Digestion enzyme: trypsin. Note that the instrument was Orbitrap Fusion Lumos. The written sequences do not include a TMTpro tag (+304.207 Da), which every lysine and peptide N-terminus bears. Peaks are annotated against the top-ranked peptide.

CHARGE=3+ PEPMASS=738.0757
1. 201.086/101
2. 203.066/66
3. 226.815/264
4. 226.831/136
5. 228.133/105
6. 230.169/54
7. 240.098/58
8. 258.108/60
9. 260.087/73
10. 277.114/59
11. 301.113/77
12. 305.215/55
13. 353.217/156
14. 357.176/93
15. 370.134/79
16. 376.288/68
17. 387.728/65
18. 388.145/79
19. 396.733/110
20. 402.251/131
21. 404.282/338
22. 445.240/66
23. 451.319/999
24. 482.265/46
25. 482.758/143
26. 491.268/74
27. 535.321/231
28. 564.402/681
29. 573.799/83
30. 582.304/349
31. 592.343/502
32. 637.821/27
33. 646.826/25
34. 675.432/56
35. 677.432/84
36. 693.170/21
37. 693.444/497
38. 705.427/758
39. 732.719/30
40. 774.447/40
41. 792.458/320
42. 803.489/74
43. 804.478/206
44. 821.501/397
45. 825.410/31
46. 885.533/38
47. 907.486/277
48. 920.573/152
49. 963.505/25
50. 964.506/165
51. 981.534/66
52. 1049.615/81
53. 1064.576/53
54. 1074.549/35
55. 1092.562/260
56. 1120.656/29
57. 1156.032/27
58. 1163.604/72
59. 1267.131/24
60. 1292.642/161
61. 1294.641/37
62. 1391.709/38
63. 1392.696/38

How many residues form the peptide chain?
15 residues long.

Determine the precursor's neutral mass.
2211.205 Da, obtained as 3 × (m/z − 1.00728).

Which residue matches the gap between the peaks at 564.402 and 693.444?
Delta = 129.042; match: glutamate (E) (residue mass 129.043).

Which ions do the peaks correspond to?
451.319: y1
564.402: y2
693.444: y3
821.501: y4
920.573: y5
1049.615: y6
1120.656: y7
404.282: b1
535.321: b2
592.343: b3
705.427: b4
792.458: b5
907.486: b6
964.506: b7
1092.562: b8
1163.604: b9
1292.642: b10
1391.709: b11
675.432: y3-H2O
803.489: y4-H2O
804.478: y4-NH3
402.251: y4-H2O++
774.447: b5-H2O
1074.549: b8-H2O
376.288: a1
677.432: a4
1064.576: a8
201.086: int AE
203.066: int SN(deam)
228.133: int VQ
240.098: int QE-H2O
258.108: int QE
260.087: int SN(deam)G
301.113: int N(deam)GQ
357.176: int EVQ
388.145: int SN(deam)GQ
305.215: whole tag

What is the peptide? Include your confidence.
VMGLSN(deam)GQAEVQELK (prob. 99%)

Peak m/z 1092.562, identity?
m/z: 1092.562 | Ion: b8 | Description: the first 8 residues (VMGLSNGQ), charge 1+

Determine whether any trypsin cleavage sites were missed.
No.

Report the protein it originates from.
Alanine--tRNA ligase (alaS, P61698), residues 487 to 501.